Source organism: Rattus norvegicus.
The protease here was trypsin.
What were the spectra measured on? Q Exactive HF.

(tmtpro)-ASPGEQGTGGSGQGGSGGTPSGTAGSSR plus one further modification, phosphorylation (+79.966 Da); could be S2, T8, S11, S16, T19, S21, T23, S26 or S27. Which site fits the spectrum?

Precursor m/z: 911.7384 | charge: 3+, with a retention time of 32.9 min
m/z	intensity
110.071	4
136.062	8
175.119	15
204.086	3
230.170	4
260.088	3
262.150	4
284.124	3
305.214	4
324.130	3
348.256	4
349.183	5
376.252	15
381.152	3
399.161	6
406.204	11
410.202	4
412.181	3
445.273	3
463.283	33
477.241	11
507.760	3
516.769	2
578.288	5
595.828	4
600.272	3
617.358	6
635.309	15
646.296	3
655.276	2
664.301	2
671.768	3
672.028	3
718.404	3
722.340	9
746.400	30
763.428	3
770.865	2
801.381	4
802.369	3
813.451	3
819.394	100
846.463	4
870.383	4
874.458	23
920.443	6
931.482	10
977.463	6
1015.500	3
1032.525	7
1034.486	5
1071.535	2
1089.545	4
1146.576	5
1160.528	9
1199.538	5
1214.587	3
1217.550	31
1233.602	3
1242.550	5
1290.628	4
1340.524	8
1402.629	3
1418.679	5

The modification sits at S16, so the peptide is (tmtpro)-ASPGEQGTGGSGQGGS(ph)GGTPSGTAGSSR. Evidence: y10 at 920.443, y11 at 977.463 and y12 at 1034.486. Fits S16. Does not fit T19. The assignment to S16 agrees with b11 at 1233.602, b12 at 1290.628 and b13 at 1418.679, while the assignment to S11 does not. S16 accounts for y8 at 722.340, y9 at 819.394 and y10 at 920.443, which S21 cannot do.

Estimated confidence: 0.99
Annotated peaks: y1 = 175.119 | y2 = 262.150 | y3 = 349.183 | y4 = 406.204 | y5 = 477.241 | y6 = 578.288 | y7 = 635.309 | y8 = 722.340 | y9 = 819.394 | y9^2 = 410.202 | y10 = 920.443 | y11 = 977.463 | y12 = 1034.486 | b1 = 376.252 | b2 = 463.283 | b4 = 617.358 | b5 = 746.400 | b6 = 874.458 | b7 = 931.482 | b8 = 1032.525 | b9 = 1089.545 | b10 = 1146.576 | b11 = 1233.602 | b12 = 1290.628 | b13 = 1418.679 | y9-H2O = 801.381 | y9-NH3 = 802.369 | y14-H3PO4 = 1160.528 | y15-H3PO4 = 1217.550 | y17-H3PO4 = 1402.629 | b2-H2O = 445.273 | b8-NH3 = 1015.500 | b9-H2O = 1071.535 | a1 = 348.256 | a5 = 718.404 | a6 = 846.463 | int. PGE = 284.124 | int. PGEQ = 412.181 | tag ion = 305.214